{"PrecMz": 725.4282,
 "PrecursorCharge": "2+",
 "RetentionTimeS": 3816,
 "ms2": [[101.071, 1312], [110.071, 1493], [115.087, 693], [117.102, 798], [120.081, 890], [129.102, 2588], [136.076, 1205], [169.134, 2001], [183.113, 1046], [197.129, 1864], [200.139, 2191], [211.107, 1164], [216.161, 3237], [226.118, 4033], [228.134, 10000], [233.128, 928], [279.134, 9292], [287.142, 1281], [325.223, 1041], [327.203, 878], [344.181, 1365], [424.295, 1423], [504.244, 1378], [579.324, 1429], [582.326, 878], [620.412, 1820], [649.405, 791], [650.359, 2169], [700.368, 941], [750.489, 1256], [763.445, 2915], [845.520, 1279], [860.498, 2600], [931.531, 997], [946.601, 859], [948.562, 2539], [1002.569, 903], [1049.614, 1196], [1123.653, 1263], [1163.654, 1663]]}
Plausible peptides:
1. VQVPVKVPVPQPY - 90%
Modifications: none
Molecular formula: C70H112N16O17
Mass error: +1.9 ppm
Species: Hermetia illucens
Neutral mass: 1448.842 Da
Assignments: 101.071 (imm(Q)) | 136.076 (imm(Y)) | 200.139 (a2) | 211.107 (b2-NH3) | 228.134 (b2) | 279.134 (y2) | 325.223 (internal PVK) | 327.203 (b3) | 424.295 (internal VPVK) | 504.244 (y4) | 620.412 (internal PVKVPV) | 700.368 (y6) | 750.489 (b7) | 946.601 (b9) | 1123.653 (y10)

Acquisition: Sampled organism(s): Hermetia illucens. Whole larvae collected 24 h after injection were ground in liquid nitrogen and lysed in 8 M urea with protease inhibitor, sonicated and centrifuged; peptides were collected by ultrafiltration and analysed by EASY-nLC 1200 nanoLC-MS/MS on a Q Exactive HF-X. Sample details: material: whole larvae; time: fifth-instar larvae, 24 h after challenge; treatment: untreated control; extract: 8 M urea lysate, ultrafiltration filtrate (peptides). There was no protease digestion in this experiment. Note that the data were acquired on Q Exactive HF-X with HCD fragmentation.